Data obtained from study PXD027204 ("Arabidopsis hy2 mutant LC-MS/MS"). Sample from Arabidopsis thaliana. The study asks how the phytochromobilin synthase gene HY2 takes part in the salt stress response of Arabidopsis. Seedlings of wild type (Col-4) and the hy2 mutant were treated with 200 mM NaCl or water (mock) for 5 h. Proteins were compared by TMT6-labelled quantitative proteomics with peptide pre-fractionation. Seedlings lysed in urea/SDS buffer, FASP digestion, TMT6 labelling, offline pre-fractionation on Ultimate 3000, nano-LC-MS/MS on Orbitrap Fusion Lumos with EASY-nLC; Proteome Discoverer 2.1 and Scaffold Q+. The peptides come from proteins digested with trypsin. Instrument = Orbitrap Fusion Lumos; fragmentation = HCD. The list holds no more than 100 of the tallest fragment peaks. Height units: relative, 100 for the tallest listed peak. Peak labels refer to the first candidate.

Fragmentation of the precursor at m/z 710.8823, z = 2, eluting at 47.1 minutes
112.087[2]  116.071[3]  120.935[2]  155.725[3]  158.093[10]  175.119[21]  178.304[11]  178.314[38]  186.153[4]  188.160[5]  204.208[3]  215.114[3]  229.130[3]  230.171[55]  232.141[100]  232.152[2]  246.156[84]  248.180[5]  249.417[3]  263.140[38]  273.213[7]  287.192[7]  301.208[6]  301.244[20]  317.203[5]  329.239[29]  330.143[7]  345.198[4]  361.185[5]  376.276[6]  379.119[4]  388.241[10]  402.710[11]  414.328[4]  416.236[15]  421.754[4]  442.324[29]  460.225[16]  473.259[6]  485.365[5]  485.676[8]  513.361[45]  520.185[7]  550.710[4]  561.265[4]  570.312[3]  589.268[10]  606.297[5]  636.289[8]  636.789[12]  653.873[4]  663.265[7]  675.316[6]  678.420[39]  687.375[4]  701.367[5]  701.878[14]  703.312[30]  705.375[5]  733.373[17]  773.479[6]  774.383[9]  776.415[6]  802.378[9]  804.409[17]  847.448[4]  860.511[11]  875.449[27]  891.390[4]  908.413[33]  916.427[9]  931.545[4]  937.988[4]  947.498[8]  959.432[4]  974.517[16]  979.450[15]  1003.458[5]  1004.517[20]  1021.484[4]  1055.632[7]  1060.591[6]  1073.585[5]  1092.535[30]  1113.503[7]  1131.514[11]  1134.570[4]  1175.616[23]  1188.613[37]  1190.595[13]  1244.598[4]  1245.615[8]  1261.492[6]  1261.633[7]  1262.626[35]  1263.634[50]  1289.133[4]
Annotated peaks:
| m/z | ion |
|---|---|
| 112.087 | immonium R-17 |
| 158.093 | y1-17 |
| 175.119 | y1 |
| 229.130 | y2-17 |
| 230.171 | tag ion |
| 246.156 | y2 |
| 301.244 | a1 |
| 329.239 | b1 |
| 361.185 | y3 |
| 414.328 | a2 |
| 442.324 | b2 |
| 485.365 | a3 |
| 513.361 | b3 |
| 561.265 | y5 |
| 663.265 | internal PYSAED |
| 701.878 | parent-18^2 |
| 773.479 | b5 |
| 860.511 | b6 |
| 891.390 | y8-17 |
| 908.413 | y8 |
| 931.545 | b7 |
| 979.450 | y9 |
| 1060.591 | b8 |
| 1092.535 | y10 |
| 1175.616 | b9 |
Ranked matches:
- (tmt)-VLAPYSAEDAR (fairly high, 90%)
Modified residues: a TMT 6/10/11-plex tag on the N-terminus; Molecular formula: C60[13C]4H102N15[15N]O20; Calculated mass: 1419.7561 Da; Cleavages seen: 9 of 10; Order taken from the database: P4-Y5
Further peaks fit a co-eluting peptide: (tmt)-GEGPYAAVVDGR (2+), giving y2 232.141, b2 416.236, b3 473.259, b4 570.312, y7 687.375, b5 733.373, b6 804.409, b7 875.449, y9 947.498, b8 974.517, y10 1004.517, b9 1073.585, b10 1188.613